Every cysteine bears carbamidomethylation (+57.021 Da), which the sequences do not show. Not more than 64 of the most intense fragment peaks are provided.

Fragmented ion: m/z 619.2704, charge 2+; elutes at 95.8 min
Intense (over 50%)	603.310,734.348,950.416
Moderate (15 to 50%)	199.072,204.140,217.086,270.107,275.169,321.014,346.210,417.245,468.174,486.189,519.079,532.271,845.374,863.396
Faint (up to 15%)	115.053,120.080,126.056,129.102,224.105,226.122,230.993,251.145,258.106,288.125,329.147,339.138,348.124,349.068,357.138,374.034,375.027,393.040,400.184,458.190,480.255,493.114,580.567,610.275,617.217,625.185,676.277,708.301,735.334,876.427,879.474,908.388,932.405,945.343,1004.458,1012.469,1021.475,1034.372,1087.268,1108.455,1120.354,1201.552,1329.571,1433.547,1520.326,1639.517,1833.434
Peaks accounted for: 275.17 (y3); 346.21 (y4); 417.25 (y5); 532.27 (y6); 603.31 (y7); 734.35 (y8); 863.40 (y9); 950.42 (y10); 1021.48 (y11); 217.09 (b2); 129.10 (y1-18); 845.37 (y9-18); 932.41 (y10-18); 199.07 (b2-18); 270.11 (b3-18); 357.14 (b4-18); 486.19 (b5-18); 617.22 (b6-18); 610.28 (parent-18^2); 329.15 (ADAA internal); 348.12 (SEM internal)
Best hit: ESASEMADAAAGK (prob. 99%)
Chemical formula: C48H80N14O22S
Precursor error: -2.4 ppm
Intensity explained: 62%
Residues whose order the peaks leave open: E1-S2, A11-K13

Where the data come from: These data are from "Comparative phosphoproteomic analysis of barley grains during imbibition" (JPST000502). Sample conditions: organism: Hordeum vulgare; strain: Golden Promise; material: embryo; extract: phosphopeptide enrichment (HAMMOC, titania). The protease here was trypsin. Run on TripleTOF 5600.